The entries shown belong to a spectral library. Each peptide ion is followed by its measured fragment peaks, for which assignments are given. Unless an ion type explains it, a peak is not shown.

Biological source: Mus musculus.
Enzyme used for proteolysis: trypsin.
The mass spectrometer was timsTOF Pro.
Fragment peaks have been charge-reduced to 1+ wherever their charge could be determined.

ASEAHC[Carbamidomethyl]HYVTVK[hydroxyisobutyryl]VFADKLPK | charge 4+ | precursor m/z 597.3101
peak 478.684 I=18 [b8++],
peak 496.208 I=13 [b5+],
peak 628.282 I=18 [b11++],
peak 671.406 I=54 [y6+],
peak 793.305 I=22 [b7+],
peak 917.544 I=25 [y8+],
peak 1138.476 I=16 [b10-H2O+],
peak 1230.742 I=14 [y10+],
peak 1331.803 I=31 [y11+],
peak 1469.678 I=65 [b12+],
peak 1568.749 I=38 [b13+],
peak 2028.080 I=15 [y16+],
peak 2029.990 I=22 [b17+],
peak 2099.112 I=22 [y17+],
peak 2228.149 I=36 [y18+],
peak 2315.180 I=64 [y19+],
peak 2386.222 I=999 [precursor+]
Posterior probability: 90%

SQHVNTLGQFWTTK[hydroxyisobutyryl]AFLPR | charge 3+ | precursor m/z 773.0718
peak 272.173 I=245 [y2+],
peak 385.255 I=354 [y3+],
peak 532.326 I=385 [y4+],
peak 603.361 I=466 [y5+],
peak 762.389 I=142 [b7-H2O+],
peak 780.402 I=105 [b7+],
peak 817.491 I=382 [y6+],
peak 918.542 I=339 [y7+],
peak 948.455 I=89 [b9-NH3+],
peak 965.480 I=236 [b9+],
peak 1019.583 I=674 [y8+],
peak 1023.522 I=148 [b17++],
peak 1112.540 I=201 [b10+],
peak 1205.670 I=330 [y9+],
peak 1298.618 I=275 [b11+],
peak 1334.724 I=102 [y10-H2O+],
peak 1399.669 I=168 [b12+],
peak 1696.844 I=114 [b14-H2O+],
peak 1767.871 I=133 [b15-H2O+],
peak 1785.903 I=130 [b15+],
peak 2029.026 I=179 [b17-NH3+],
peak 2317.197 I=999 [precursor+]
Posterior probability: 90%

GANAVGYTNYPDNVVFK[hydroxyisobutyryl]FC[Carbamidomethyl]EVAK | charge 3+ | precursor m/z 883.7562
peak 314.146 I=183 [b4+],
peak 413.215 I=170 [b5+],
peak 453.214 I=115 [b6-NH3+],
peak 606.286 I=72 [y5+],
peak 607.308 I=76 [y9++],
peak 615.286 I=86 [b7-H2O+],
peak 616.273 I=108 [b7-NH3+],
peak 633.292 I=245 [b7+],
peak 716.343 I=87 [b8-H2O+],
peak 753.355 I=617 [y6+],
peak 848.387 I=113 [b9+],
peak 901.448 I=82 [y14++],
peak 967.488 I=221 [y7+],
peak 1011.455 I=175 [b10+],
peak 1114.558 I=999 [y8+],
peak 1213.627 I=288 [y9+],
peak 1252.084 I=111 [b22++],
peak 1337.567 I=203 [b13+],
peak 1436.644 I=694 [b14+],
peak 1518.688 I=112 [b15-NH3+],
peak 1535.705 I=507 [b15+],
peak 1638.817 I=471 [y13+],
peak 1682.768 I=197 [b16+],
peak 1897.911 I=176 [y15-H2O+],
peak 2016.975 I=375 [y16+],
peak 2180.030 I=150 [y17+],
peak 2237.058 I=477 [y18+],
peak 2432.116 I=96 [b21+]
Posterior probability: 90%